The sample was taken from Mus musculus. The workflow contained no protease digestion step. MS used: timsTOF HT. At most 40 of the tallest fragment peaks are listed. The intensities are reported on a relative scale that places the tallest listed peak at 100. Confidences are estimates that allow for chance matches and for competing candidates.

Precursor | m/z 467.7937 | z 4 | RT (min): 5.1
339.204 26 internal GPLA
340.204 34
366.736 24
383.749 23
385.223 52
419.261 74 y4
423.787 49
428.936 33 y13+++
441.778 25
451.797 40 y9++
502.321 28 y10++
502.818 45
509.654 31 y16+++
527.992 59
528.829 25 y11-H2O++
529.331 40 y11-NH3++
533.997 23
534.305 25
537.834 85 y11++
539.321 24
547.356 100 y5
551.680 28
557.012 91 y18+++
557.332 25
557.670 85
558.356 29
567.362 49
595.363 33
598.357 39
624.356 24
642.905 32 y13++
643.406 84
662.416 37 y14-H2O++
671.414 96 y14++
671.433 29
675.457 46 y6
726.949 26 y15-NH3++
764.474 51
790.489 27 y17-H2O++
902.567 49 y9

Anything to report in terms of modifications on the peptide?
No reportable modification.

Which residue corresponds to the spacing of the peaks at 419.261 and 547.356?
Difference 128.095, in line with lysine (K) (residue mass 128.095).

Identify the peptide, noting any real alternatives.
AKAAGKGPLATGGIKKSGKK - 99%